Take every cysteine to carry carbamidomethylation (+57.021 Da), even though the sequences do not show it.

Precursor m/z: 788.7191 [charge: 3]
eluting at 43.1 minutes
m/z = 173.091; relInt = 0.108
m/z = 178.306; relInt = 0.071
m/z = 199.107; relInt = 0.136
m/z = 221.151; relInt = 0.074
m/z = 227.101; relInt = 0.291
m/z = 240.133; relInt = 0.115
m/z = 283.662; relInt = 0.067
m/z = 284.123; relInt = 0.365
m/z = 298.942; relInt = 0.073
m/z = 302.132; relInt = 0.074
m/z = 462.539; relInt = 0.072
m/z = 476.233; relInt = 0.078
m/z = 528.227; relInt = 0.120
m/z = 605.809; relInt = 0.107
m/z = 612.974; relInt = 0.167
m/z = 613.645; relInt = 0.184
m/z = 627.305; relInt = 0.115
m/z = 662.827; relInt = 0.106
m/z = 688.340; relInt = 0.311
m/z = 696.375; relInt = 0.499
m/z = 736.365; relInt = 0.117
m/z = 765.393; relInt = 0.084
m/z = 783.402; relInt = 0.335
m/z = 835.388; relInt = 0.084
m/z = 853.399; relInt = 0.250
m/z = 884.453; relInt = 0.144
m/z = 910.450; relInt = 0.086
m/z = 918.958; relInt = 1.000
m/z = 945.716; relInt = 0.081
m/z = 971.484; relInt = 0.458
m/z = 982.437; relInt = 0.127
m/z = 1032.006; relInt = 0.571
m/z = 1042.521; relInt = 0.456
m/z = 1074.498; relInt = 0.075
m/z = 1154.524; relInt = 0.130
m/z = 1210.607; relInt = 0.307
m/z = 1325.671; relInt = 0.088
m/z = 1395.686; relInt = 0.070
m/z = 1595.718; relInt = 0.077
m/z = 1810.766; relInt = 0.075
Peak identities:
y6+	696.375
y7+ +S	783.402
y8+ +T	884.453
y9+ +S	971.484
y10+ +A	1042.521
y12+ +PA	1210.607
y12++	605.809
y13++ +N	662.827
y14+ +A	1395.686
y19++	918.958
y21++ +PE	1032.006
y21+++	688.340
b2+ +AT	173.091
b3+ +E	302.132
b5+ +PE	528.227
b12+	1154.524
y7-H2O+	765.393
y19-NH3++	910.450
b3-H2O+	284.123
internal-EP-CO	199.107
internal-EP	227.101
internal-PAA	240.133
Best match: ATEPEPSGSIANPAASTSPSLSHR
Probability: 90%
Theoretical neutral mass: 2363.1353 Da
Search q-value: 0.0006
Protein match: Microtubule-associated protein 1B (MAP1B, P46821)
Measured neutral mass: 2363.135 Da

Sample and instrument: In terms of species, the sample is from Homo sapiens. The protein sample was treated with trypsin for digestion. Instrument: Orbitrap Fusion Lumos, HCD.